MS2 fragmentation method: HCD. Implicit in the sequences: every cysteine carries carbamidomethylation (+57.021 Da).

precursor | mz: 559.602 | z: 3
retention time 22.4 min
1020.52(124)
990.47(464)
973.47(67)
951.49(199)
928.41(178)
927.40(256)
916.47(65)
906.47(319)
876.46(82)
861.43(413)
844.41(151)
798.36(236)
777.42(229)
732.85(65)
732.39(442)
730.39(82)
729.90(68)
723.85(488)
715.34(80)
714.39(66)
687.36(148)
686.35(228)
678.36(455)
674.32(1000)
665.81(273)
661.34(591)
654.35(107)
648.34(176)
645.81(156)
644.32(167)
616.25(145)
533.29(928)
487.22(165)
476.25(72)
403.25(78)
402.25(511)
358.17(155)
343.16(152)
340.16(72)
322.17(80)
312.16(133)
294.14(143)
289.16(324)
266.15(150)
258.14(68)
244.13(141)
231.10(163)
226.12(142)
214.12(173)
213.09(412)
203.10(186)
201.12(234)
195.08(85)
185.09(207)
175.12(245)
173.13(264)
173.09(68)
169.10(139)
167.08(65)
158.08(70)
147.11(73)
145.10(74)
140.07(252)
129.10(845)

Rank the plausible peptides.
* ETVGGDKEEAQMINR - confident, 99%

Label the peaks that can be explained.
int. TV-CO at 173.13, y1 at 175.12, int. TV at 201.12, a2 at 203.10, b2-H2O at 213.09, int. VGG at 214.12, b2 at 231.10, int. DK at 244.13, int. KE at 258.14, y2 at 289.16, b3-H2O at 312.16, y3 at 402.25, y4 at 533.29, y5-NH3 at 644.32, y11++ at 645.81, y5 at 661.34, y12-NH3++ at 665.81, y12++ at 674.32, y13-NH3++ at 715.34, y13++ at 723.85, y6 at 732.39, b8-H2O at 798.36, y7 at 861.43, y8 at 990.47